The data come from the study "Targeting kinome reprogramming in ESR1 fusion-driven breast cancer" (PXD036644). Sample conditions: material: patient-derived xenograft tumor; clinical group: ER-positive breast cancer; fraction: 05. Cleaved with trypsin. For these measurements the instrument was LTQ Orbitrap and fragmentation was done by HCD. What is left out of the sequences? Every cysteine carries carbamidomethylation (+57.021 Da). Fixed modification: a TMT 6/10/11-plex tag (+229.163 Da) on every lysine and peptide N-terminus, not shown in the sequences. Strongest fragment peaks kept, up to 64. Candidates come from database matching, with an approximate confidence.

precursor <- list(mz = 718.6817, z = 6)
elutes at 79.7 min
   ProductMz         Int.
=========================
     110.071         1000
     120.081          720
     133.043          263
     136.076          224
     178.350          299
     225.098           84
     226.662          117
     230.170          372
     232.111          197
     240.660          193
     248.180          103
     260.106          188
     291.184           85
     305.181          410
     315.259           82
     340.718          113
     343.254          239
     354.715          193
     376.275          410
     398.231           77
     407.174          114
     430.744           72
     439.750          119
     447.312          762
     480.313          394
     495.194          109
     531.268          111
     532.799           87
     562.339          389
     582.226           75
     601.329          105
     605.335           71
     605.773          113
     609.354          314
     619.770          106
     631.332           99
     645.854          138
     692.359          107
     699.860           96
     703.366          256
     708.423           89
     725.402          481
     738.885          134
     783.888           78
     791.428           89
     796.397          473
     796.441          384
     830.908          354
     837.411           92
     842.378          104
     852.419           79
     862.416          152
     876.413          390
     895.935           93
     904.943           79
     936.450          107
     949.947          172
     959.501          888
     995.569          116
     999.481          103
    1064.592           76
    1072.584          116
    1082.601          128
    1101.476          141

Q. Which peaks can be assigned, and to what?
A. [(110.07, "immonium H"), (959.50, "y6"), (447.31, "y2"), (120.08, "immonium F"), (725.40, "y4"), (796.40, "b13^2"), (305.18, "b3^2"), (376.28, "y1"), (480.31, "b2"), (876.41, "b14^2"), (562.34, "y3"), (796.44, "y5"), (230.17, "tag ion"), (609.35, "b3"), (133.04, "immonium C(cam)"), (703.37, "b11^2"), (343.25, "b1"), (136.08, "immonium Y"), (232.11, "internal VC-CO"), (240.66, "b2^2"), (354.72, "b4^2"), (260.11, "internal VC"), (949.95, "b15^2"), (645.85, "b10^2"), (738.89, "b12^2"), (1082.60, "b8"), (439.75, "b6-H2O^2"), (995.57, "b7"), (1072.58, "y7"), (407.17, "internal CFV"), (531.27, "b13^3"), (601.33, "b9-H2O^2"), (999.48, "b16^2"), (895.94, "y14^2"), (708.42, "b4"), (532.80, "b8-H2O^2"), (225.10, "internal SH"), (315.26, "a1"), (852.42, "y13^2"), (783.89, "y12^2"), (398.23, "b5^2"), (1064.59, "b8-H2O")]

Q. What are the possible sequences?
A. IHEVSTVSHADADCFVCVFLSHGEGNHIYAYDAK
Estimated probability: 99%

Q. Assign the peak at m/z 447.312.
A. Ion: y2. m/z: 447.312. Corresponds to the last 2 residues (AK), charge 1+.

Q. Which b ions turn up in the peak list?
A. b1, b2, b3, b4, b5, b7, b8, b10, b11, b12, b13, b14, b15 and b16.